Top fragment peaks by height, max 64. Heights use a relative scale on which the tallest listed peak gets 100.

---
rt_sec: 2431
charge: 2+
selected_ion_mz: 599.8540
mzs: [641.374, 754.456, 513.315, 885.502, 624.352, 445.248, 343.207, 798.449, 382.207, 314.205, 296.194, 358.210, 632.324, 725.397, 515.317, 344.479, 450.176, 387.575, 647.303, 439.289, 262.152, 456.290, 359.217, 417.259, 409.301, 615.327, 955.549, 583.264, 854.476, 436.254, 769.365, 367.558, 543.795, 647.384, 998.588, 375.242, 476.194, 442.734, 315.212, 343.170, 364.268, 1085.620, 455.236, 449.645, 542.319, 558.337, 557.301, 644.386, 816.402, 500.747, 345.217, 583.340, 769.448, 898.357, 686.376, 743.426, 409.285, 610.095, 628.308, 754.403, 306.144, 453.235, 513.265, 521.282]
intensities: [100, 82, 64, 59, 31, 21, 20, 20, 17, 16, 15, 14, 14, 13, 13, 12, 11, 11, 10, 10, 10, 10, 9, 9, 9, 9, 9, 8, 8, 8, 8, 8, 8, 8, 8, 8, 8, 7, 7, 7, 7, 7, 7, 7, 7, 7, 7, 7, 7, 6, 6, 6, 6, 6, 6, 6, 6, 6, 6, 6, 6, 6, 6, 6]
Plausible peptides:
1) LSIMLQGLPAR (prob. 99%)
PTMs: none
Elemental formula: C53H95N15O14S
Matched intensity: 53%
Backbone bonds with an ion: 8 of 10
Protein's organism: Brucella abortus
Neutral mass: 1197.693 Da
Residues whose order the peaks leave open: P9-R11
Ions assigned: 296.194 b3-H2O+; 314.205 b3+; 343.207 y3+; 445.248 b4+; 456.290 y4+; 513.315 y5+; 558.337 b5+; 624.352 y6-NH3+; 641.374 y6+; 725.397 b7-H2O+; 743.426 b7+; 754.456 y7+; 885.502 y8+; 998.588 y9+; 1085.620 y10+

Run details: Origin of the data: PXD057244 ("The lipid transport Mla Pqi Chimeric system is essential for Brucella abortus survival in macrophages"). organism=Brucella abortus. Experimental condition: material: cell lysate; extract: Strep-tag affinity pull-down of MpcA (MagStrep XT beads). Peptides were generated by digestion with trypsin. Instrument of acquisition: timsTOF Pro.